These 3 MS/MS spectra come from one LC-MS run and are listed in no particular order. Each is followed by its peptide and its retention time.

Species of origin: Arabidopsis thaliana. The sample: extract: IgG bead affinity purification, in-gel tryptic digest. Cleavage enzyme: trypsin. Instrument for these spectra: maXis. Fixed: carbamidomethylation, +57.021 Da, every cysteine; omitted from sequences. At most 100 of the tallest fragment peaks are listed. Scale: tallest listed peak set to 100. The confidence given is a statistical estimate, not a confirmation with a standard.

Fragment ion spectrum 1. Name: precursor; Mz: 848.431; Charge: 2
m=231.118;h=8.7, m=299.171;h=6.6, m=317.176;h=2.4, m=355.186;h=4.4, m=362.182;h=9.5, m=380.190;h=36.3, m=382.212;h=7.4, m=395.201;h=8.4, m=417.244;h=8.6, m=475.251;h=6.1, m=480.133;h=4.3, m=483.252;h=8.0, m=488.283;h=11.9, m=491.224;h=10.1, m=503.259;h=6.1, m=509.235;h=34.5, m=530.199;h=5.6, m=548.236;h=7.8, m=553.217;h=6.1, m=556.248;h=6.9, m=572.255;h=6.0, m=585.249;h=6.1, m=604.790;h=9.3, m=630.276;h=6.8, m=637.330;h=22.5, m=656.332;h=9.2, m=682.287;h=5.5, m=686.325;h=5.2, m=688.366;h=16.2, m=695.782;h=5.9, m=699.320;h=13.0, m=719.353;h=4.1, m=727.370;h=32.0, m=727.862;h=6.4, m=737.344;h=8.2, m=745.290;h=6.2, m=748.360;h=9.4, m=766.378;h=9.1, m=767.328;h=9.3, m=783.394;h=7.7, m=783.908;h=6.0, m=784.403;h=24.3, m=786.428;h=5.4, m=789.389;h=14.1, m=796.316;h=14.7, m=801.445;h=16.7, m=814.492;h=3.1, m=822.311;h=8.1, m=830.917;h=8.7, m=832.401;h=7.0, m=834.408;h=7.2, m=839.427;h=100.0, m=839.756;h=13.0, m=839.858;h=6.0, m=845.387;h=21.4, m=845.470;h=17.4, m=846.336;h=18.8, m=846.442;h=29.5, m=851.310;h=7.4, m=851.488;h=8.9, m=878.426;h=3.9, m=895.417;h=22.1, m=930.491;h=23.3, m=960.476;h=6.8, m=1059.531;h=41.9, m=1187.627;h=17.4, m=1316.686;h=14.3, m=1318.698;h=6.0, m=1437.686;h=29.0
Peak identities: y4 (488.283), y6 +AE (688.366), y7 +I (801.445), y8 +E (930.491), y9 +E (1059.531), y10 +K (1187.627), y12²⁺ +HE (727.370), y13²⁺ +L (783.908), b3 +ELH (380.190), b4 +E (509.235), b5 +K (637.330), b6 +E (766.378), b7 +E (895.417), b10²⁺ +IAE (604.790), b3-H2O (362.182), b4-H2O (491.224), b6-H2O (748.360), p-H2O²⁺ (839.427), HEK internal (395.201)
Matches:
* ELHEKEEIAEEIAR | confident, 99%
Elution time: 28.8 minutes

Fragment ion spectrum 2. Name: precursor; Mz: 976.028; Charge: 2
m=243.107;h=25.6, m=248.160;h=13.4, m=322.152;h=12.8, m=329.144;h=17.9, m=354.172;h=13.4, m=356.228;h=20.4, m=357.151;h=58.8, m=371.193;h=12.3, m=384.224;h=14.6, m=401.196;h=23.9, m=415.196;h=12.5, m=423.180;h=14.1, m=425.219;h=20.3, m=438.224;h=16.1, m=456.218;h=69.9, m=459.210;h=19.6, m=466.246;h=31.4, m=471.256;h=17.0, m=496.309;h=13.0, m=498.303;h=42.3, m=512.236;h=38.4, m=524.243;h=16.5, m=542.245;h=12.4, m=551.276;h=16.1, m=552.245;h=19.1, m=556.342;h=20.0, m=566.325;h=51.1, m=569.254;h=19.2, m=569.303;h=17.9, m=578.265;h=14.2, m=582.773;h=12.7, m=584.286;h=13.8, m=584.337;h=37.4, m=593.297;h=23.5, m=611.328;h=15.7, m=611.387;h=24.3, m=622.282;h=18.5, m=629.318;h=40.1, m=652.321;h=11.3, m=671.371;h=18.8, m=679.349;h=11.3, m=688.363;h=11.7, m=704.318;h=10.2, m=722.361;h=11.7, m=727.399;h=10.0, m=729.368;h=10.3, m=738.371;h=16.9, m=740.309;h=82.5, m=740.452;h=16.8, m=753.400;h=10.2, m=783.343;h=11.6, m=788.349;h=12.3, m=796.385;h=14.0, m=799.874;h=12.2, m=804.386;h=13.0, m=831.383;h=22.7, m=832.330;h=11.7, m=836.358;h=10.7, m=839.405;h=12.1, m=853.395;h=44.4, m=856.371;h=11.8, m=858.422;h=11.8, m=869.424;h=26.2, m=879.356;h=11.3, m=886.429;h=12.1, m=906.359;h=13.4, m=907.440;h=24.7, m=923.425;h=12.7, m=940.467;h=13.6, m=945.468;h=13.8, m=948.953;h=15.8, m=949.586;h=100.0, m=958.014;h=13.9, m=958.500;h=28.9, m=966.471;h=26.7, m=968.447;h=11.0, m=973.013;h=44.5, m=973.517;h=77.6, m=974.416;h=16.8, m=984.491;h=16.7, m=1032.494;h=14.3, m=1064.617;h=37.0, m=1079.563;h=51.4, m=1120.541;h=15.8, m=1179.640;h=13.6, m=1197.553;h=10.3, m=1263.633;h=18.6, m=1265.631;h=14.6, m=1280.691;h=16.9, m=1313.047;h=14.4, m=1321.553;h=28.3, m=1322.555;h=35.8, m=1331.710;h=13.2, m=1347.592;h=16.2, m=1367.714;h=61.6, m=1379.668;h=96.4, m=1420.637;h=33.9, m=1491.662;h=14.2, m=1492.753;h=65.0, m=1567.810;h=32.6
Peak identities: y2 +TK (248.160), y4 +HL (498.303), y5 +I (611.387), y8 +PLQ (949.586), y9 +D (1064.617), y10 +D (1179.640), y11 +T (1280.691), y12 +S (1367.714), b4 (384.224), b5 +S (471.256), b6 +L (584.337), b7 +S (671.371), b6-H2O (566.325), b9-H2O (869.424), a4 (356.228), a6 (556.342)
Matches:
* GLNVSLSTDDPLQIHLTK | confident, 99%
Elution time: 52.7 minutes

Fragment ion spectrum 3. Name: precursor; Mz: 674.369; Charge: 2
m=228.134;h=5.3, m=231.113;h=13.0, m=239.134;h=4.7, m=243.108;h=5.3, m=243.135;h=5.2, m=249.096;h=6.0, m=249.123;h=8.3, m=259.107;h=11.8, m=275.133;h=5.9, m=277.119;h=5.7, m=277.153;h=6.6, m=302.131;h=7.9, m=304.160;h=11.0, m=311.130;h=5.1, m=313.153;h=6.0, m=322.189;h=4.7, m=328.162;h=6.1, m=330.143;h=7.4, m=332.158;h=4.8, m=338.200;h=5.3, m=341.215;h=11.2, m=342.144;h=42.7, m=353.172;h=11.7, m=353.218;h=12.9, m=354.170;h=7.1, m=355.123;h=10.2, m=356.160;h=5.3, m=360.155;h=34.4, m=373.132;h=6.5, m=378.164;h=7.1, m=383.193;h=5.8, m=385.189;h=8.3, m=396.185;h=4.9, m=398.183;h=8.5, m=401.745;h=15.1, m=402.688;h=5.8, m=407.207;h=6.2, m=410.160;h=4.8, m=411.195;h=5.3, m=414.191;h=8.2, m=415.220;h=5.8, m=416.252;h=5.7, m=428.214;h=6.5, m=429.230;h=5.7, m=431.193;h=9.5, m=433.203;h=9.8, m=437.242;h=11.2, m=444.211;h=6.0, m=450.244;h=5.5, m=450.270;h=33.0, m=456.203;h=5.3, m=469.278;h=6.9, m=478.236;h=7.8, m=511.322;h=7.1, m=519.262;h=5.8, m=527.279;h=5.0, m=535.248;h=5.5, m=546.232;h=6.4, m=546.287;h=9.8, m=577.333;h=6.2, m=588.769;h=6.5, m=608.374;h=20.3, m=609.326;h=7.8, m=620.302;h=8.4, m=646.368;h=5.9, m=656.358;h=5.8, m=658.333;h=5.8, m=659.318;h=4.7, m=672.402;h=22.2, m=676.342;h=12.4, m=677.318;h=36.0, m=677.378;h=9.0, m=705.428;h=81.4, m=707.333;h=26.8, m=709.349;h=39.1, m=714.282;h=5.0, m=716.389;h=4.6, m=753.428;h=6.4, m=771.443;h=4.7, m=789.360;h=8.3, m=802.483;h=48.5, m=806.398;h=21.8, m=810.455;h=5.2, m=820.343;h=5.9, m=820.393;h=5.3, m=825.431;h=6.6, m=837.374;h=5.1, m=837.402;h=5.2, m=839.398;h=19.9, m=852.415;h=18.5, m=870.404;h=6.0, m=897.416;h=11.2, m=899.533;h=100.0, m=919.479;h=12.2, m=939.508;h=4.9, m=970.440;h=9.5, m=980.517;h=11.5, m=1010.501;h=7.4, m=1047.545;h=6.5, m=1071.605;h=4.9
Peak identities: y5 (511.322), y6 +P (608.374), y7 +P (705.428), y7²⁺ (353.218), y8 +P (802.483), y8²⁺ (401.745), y9 +P (899.533), y9²⁺ (450.270), y11 +TA (1071.605), b2 +EF (277.119), b3 +T (378.164), b8 (837.402), b2-H2O (259.107), b3-H2O (360.155), b4-H2O (431.193), a2 (249.123)
Matches:
* EFTAPPPPPAPVK | confident, 99%
Elution time: 35.8 minutes